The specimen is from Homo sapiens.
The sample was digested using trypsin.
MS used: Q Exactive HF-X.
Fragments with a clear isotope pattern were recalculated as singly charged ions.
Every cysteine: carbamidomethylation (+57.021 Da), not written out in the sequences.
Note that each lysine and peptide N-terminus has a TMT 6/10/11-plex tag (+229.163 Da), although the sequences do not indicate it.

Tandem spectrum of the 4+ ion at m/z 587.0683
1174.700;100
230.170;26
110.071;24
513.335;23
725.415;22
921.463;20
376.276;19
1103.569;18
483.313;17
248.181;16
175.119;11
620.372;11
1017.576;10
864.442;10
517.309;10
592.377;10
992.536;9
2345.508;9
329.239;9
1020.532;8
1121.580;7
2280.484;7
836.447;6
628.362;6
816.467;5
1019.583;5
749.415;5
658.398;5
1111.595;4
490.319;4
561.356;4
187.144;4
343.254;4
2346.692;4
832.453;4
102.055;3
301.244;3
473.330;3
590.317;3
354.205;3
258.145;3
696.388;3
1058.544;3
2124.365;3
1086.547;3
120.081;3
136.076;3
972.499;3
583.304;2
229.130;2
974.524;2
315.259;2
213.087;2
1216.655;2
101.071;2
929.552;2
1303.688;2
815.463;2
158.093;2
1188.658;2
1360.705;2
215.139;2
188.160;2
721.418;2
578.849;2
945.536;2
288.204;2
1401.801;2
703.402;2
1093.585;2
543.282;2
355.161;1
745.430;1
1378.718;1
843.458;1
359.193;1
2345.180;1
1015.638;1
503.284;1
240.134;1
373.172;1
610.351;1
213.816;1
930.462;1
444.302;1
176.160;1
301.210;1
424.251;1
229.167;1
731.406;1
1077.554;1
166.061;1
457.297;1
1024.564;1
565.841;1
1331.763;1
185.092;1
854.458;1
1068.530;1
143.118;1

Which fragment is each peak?
376.276: y1; 513.335: y2; 628.362: y3; 725.415: y4; 854.458: y5; 1024.564: y7; 1111.595: y8; 329.239: b1; 483.313: b3; 620.372: b4; 749.415: b5; 864.442: b6; 921.463: b7; 1020.532: b8; 1121.580: b9; 1378.718: b12; 610.351: y3-18; 354.205: y4-18(2+); 836.447: y5-18; 1093.585: y8-18; 731.406: b5-18; 1103.569: b9-18; 1216.655: b10-18; 1303.688: b11-18; 1360.705: b12-18; 301.244: a1; 592.377: a4; 721.418: a5; 992.536: a8; 240.134: int. GVT-18; 258.145: int. GVT; 359.193: int. TISG; 373.172: int. DGVT; 102.055: E immonium; 110.071: H immonium; 230.170: cleaved tag

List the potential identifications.
VPGHEDGVTISGLEPDHK, confident, 99%

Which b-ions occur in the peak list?
b1, b3, b4, b5, b6, b7, b8, b9 and b12.

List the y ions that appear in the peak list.
y1, y2, y3, y4, y5, y7 and y8.

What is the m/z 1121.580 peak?
At m/z 1121.580: b9, corresponding to the first 9 residues (VPGHEDGVT), charge 1+.